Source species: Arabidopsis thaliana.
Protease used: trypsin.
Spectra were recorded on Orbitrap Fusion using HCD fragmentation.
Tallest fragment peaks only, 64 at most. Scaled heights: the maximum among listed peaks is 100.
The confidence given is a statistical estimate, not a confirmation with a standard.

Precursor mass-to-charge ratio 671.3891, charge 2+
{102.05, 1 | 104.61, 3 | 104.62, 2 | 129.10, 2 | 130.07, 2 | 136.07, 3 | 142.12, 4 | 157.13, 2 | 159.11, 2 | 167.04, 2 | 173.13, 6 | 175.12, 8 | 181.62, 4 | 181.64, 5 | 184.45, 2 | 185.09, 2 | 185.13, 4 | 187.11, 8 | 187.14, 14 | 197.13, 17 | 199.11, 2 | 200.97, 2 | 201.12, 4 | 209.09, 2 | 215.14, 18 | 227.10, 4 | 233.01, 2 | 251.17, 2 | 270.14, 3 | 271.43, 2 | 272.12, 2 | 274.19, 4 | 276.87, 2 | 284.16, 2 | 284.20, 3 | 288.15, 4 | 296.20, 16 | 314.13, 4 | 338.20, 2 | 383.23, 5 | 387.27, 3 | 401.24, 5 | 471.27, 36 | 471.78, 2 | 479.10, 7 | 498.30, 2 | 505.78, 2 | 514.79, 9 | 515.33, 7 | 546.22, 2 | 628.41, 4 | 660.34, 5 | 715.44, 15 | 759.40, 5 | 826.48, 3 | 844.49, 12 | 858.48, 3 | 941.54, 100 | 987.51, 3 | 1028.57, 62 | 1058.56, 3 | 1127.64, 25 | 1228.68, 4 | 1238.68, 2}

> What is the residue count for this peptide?
It has 12 residues.

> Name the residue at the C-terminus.
That is arginine (R).

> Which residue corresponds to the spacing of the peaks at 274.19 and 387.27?
For a gap of 113.08, the match is leucine or isoleucine (L/I), with residue mass 113.08.

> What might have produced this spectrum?
LTVSPESIQLVR (confidence 0.99)

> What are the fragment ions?
y8	941.54
y9	1028.57
y8²⁺	471.27
y10	1127.64
b2	215.14
b2-H2O	197.13
b3-H2O	296.20
y6	715.44
a2	187.14
y7	844.49
y9²⁺	514.79
int VS	187.11
y1	175.12
y4	515.33
int TV-CO	173.13
b4-H2O	383.23
b4	401.24
int TV	201.12
y5	628.41
int TVS	288.15
int PE	227.10
y2	274.19
int SPE	314.13
y11	1228.68
int TVS-H2O	270.14
y3	387.27
y7-H2O	826.48
int PE-H2O	209.09
y9-H2O²⁺	505.78
int PE-CO	199.11
int SP	185.09
y4-NH3	498.30
int VS-CO	159.11
int VSP	284.16
E immonium	102.05